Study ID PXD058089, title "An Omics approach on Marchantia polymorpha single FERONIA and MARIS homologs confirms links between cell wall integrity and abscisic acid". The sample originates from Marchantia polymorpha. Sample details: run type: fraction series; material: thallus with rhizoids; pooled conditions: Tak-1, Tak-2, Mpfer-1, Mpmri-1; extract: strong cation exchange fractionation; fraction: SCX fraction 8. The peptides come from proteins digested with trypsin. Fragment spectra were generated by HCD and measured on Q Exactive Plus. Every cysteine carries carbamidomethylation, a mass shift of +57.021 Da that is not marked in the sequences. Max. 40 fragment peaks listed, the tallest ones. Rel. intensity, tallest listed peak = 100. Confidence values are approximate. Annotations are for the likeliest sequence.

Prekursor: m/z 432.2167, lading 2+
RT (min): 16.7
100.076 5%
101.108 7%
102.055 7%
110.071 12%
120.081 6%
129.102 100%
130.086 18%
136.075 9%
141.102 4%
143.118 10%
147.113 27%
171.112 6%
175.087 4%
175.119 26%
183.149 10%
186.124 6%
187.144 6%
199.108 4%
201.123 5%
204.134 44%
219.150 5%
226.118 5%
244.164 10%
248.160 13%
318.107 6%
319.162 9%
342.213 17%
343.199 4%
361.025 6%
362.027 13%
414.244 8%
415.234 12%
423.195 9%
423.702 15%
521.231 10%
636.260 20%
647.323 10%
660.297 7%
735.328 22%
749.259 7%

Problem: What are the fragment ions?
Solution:
- 129.102: y1-H2O
- 204.134: y2
- 147.113: y1
- 735.328: y6
- 636.260: y5
- 130.086: y1-NH3
- 423.702: parent-NH3^2
- 521.231: y4
- 319.162: y3
- 101.108: a1
- 660.297: b5
- 186.124: y2-H2O
- 343.199: b3

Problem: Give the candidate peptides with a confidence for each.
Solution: KVDW[Oxidation]DGK
Posterior probability: 90%

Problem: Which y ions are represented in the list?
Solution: y1, y2, y3, y4, y5 and y6.

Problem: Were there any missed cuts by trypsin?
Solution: 1, located after K1.

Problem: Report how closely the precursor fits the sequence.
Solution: That is an error of +0.4 ppm, since the calculated m/z is 432.2165.